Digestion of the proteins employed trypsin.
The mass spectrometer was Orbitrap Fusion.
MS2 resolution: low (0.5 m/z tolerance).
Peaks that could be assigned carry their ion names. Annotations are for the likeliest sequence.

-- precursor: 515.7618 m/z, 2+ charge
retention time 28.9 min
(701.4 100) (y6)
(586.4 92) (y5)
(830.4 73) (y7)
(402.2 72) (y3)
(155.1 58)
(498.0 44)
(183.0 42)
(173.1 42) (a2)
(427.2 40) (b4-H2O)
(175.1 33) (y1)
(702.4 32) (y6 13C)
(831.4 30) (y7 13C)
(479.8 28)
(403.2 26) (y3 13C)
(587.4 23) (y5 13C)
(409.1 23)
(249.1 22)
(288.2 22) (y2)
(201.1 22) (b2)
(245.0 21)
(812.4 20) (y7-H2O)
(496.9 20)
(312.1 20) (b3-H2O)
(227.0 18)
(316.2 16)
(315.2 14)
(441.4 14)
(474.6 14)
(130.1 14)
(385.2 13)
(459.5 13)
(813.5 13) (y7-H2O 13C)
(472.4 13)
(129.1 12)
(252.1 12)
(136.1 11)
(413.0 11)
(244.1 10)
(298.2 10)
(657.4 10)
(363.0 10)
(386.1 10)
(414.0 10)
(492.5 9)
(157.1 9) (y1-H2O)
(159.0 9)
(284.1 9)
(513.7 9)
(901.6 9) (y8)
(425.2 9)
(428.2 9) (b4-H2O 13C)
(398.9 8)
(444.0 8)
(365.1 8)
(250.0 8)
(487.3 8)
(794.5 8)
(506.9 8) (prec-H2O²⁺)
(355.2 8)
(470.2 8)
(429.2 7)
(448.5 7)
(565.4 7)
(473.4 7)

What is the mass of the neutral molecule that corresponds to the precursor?
1029.509 Da. Working: subtract the proton mass 1.00728 from the m/z, then multiply by 2.

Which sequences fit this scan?
EAEDALNIR (99%)

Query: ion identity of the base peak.
Ion: y6. m/z: 701.4. Corresponds to the last 6 residues (DALNIR), charge 1+.

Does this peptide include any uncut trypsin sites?
None present.

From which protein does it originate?
External alternative NAD(P)H-ubiquinone oxidoreductase B4, mitochondrial (NDB4, Q9SKT7), residues 195 to 203 (shared; other genes: 3).

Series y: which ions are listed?
y1, y2, y3, y5, y6, y7 and y8.